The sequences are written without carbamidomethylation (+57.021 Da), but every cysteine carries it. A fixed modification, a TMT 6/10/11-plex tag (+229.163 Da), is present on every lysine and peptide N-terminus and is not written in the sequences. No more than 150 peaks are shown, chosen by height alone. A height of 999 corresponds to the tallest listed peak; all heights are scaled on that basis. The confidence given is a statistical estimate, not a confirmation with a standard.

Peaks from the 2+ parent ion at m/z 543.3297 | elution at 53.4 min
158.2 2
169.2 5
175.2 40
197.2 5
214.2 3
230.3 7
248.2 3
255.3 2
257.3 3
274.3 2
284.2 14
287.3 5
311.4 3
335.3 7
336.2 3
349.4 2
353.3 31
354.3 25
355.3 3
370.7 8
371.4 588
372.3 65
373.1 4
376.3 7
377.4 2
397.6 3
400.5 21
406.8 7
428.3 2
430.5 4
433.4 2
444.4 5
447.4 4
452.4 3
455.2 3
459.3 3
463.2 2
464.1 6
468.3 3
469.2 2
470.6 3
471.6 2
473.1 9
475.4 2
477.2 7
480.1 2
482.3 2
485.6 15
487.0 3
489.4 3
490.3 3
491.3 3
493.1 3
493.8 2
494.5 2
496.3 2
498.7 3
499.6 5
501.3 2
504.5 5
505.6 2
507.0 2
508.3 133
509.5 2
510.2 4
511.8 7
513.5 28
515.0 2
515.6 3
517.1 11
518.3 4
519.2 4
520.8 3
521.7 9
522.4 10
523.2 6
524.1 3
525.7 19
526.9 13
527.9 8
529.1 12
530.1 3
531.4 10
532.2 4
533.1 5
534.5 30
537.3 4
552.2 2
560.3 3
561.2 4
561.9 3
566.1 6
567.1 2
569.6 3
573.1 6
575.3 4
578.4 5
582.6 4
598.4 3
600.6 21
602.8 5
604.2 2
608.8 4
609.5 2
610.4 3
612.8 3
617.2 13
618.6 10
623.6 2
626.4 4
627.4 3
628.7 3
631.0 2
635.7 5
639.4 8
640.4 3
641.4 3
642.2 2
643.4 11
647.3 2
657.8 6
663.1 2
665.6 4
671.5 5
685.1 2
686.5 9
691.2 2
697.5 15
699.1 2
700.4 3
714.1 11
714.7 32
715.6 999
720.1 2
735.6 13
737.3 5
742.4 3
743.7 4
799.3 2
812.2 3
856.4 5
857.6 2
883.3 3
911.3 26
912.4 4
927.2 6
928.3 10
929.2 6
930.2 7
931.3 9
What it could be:
#1 GLLSDPVR (confident, 99%)
Mods: only the fixed ones
Calculated mass: 1084.6443 Da
Matched intensity: 65%
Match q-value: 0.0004
Protein match: GPI-anchor transamidase component GPAA1 (GPAA1, O43292)
Location: 2-9
Protein's organism: Homo sapiens
Neutral mass: 1084.645 Da
Order not fixed by the main ion series: G1-L3, P6-V7
Peak identities: y1 175.2, y3-H2O 353.3, y3 371.4, b3 513.5, parent-H2O^2 534.5, b4 600.6, b5 715.6

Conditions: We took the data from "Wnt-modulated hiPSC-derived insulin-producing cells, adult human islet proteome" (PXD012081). In terms of species, the sample is from Homo sapiens. Sample conditions: run type: fraction series; material: hiPSC-derived pancreatic endocrine cells and adult pancreatic islets (mixed in TMT pool); extract: basic pH reversed-phase peptide fraction. The proteins had been digested by trypsin. Tandem mass spectra were obtained on Orbitrap Fusion by means of CID fragmentation. Expect fragment mass errors of up to 0.5 m/z.